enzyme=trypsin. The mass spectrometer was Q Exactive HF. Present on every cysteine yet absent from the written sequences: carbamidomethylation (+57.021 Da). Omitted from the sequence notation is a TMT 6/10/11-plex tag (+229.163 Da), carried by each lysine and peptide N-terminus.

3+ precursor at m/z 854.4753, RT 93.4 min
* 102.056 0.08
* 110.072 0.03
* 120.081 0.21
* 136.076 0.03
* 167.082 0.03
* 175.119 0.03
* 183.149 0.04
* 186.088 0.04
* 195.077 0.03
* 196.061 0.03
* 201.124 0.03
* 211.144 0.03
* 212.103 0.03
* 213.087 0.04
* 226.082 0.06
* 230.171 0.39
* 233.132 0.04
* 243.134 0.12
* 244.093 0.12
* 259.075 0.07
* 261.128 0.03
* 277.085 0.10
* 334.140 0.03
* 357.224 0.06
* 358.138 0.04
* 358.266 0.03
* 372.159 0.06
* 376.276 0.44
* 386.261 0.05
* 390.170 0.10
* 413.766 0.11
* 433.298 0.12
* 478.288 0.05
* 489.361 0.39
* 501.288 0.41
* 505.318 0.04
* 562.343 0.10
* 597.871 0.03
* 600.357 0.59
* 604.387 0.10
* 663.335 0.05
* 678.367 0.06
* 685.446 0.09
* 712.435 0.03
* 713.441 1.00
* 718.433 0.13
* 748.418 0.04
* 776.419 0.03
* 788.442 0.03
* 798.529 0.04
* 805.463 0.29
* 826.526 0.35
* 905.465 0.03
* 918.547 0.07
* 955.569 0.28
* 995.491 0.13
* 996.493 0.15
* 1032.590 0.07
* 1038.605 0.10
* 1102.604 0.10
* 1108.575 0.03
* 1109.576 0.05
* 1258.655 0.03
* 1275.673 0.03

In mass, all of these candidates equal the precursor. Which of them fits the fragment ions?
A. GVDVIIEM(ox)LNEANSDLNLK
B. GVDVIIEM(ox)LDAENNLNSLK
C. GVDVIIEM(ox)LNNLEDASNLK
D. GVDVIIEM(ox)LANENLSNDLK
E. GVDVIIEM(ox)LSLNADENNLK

D = GVDVIIEM(ox)LANENLSNDLK.

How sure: 0.99
Matched peaks:
immonium E: 102.056
internal-AN: 186.088
internal-LS: 201.124
internal-NE-H2O: 226.082
tag ion: 230.171
internal-M(ox)L-CO: 233.132
internal-IE: 243.134
internal-NE: 244.093
internal-EM(ox)-H2O: 259.075
internal-M(ox)L: 261.128
internal-EM(ox): 277.085
internal-NEN: 358.138
a2: 358.266
internal-IEM(ox)-H2O: 372.159
y1: 376.276
b2: 386.261
internal-IEM(ox): 390.170
y2: 489.361
b3: 501.288
b4: 600.357
y3: 604.387
a5: 685.446
b5: 713.441
y4: 718.433
y5-NH3: 788.442
a6: 798.529
y5: 805.463
b6: 826.526
y6: 918.547
b7: 955.569
y7: 1032.590
b8-CH4SO: 1038.605
b8: 1102.604
y9-NH3: 1258.655
y9: 1275.673